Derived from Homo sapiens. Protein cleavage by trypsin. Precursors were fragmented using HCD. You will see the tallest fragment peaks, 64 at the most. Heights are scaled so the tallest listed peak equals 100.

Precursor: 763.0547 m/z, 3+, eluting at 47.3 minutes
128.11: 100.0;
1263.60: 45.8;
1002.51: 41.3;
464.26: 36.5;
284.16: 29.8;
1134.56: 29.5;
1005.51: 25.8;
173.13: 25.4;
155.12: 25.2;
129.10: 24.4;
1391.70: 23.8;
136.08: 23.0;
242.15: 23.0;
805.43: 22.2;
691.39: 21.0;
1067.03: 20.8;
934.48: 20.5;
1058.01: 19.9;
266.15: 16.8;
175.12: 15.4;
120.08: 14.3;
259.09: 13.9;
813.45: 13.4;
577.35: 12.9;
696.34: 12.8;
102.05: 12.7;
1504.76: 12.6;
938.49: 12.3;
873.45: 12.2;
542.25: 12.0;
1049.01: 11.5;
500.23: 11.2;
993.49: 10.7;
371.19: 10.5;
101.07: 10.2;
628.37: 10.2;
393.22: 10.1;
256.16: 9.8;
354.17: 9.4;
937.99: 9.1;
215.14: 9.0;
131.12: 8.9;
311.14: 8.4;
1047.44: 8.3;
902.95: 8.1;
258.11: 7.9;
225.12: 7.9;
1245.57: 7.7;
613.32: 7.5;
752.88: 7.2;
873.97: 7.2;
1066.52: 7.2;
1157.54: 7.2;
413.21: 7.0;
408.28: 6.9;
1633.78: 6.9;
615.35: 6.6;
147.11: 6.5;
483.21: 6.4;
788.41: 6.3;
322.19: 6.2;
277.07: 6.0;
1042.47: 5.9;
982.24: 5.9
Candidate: [+42.0106]-LQEEIQLKEEAENNLAAFR (99%)
Calculated mass: 2286.1492 Da | Mass error: -3.0 ppm | Bonds covered: 17 of 18 | Residues whose order the peaks leave open: I5-Q6
Fragment annotation: y1 175.12, y2 322.19, y3 393.22, y4 464.26, y5 577.35, y6 691.39, y7 805.43, y8 934.48, y9 1005.51, y10 1134.56, y11 1263.60, y12 1391.70, y12^2+ 696.34, y13 1504.76, y13^2+ 752.88, y15^2+ 873.45, y16^2+ 937.99, y17^2+ 1002.51, y18^2+ 1066.52, b2 284.16, b3 413.21, b4 542.25, y7-NH3 788.41, y11-H2O 1245.57, y17-H2O^2+ 993.49, y18-NH3^2+ 1058.01, b2-H2O 266.15, a1 128.11, a2 256.16, int(IQ) 242.15, int(QE) 258.11, int(EE) 259.09, int(EIQ) 371.19, int(QEEI) 500.23, immonium Q 101.07, immonium E 102.05, immonium F 120.08, y16^2+ M+1 938.49